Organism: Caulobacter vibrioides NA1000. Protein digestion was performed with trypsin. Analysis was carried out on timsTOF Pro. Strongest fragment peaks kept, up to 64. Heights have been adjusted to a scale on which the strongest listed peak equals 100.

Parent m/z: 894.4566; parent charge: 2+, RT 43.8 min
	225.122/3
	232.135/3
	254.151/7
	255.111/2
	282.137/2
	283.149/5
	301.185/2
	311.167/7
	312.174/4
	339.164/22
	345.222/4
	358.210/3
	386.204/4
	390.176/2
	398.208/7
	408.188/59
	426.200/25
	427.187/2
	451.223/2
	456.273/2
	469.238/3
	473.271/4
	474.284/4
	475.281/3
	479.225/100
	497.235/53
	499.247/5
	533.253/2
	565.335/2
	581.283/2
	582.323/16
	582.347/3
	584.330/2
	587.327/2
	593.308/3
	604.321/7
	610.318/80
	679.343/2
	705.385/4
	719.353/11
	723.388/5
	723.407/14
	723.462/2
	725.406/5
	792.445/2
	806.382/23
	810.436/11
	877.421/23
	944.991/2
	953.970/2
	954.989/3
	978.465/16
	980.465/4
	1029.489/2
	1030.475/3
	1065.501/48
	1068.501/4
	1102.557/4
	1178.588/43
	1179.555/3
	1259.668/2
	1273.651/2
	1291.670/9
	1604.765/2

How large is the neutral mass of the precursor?
First m/z − 1.00728, then × 2: 1786.899 Da.

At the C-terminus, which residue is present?
Arginine (R)

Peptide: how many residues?
It contains 18 residues.

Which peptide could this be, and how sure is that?
[Gln->pyro-Glu]-QLGGSAIISTASDMQLGR 0.99

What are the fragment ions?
{"b2": 225.12, "a3": 254.15, "b4": 339.16, "y3": 345.22, "b5-H2O": 408.19, "b5": 426.20, "a6": 469.24, "b6-H2O": 479.23, "b6": 497.24, "y10++": 533.25, "y11-NH3++": 581.28, "a7": 582.32, "y5": 604.32, "b7": 610.32, "b8-H2O": 705.39, "y6": 719.35, "b8": 723.41, "y7": 806.38, "b9": 810.44, "y8": 877.42, "y9": 978.47, "y10": 1065.50, "y11": 1178.59, "y12-H2O": 1273.65, "y12": 1291.67}

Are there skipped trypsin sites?
No.

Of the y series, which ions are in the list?
y3, y5, y6, y7, y8, y9, y10, y11 and y12.

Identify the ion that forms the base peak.
m/z 479.225 is due to b6-H2O, that is, the first 6 residues (QLGGSA), charge 1+ after loss of water.

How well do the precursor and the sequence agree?
Expected m/z 894.4515; deviation +5.8 ppm.